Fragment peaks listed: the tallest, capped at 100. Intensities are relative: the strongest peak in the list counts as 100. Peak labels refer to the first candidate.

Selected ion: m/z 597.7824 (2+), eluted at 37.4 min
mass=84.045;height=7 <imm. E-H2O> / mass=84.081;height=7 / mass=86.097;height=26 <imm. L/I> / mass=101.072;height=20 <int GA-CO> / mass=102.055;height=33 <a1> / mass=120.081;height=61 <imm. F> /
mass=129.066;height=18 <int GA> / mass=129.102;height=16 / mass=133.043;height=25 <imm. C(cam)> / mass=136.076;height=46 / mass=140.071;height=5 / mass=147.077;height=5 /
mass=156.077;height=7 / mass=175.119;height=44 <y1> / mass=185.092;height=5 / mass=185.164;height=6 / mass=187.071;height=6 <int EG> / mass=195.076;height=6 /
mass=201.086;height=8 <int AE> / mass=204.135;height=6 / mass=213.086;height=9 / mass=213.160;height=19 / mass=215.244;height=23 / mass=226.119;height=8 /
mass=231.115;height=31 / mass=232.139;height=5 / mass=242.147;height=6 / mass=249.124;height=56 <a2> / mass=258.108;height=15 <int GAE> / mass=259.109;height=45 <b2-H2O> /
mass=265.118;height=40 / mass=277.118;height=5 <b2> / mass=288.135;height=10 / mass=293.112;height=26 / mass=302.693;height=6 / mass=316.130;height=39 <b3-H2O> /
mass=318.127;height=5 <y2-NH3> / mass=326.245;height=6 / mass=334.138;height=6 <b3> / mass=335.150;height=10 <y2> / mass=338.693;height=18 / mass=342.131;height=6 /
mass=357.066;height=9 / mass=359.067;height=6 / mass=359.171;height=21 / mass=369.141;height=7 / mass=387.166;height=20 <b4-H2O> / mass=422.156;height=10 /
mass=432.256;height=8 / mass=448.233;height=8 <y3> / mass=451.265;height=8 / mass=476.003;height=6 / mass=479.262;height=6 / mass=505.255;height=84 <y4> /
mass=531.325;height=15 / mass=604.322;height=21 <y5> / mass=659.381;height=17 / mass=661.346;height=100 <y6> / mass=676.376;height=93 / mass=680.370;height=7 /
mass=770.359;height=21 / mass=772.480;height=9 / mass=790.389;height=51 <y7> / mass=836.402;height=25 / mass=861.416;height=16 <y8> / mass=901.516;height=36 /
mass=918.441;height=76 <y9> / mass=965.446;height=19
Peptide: EFGAEGVGLC[+57.0215]R
Reliability: 0.99
Modifications: carbamidomethylation on C10
Monoisotopic mass: 1193.5499 Da
Explained intensity: 56%
Bond coverage: 9 of 10

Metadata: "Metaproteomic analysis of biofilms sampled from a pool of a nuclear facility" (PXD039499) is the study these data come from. Recorded for this sample: organism: biofilm bacterial community (Sphingomonas, Caulobacter, Acidovorax); material: biofilm scraped from pool wall; setting: storage pool for radioactive materials in a nuclear facility. Protease: trypsin. Instrument = Q Exactive HF.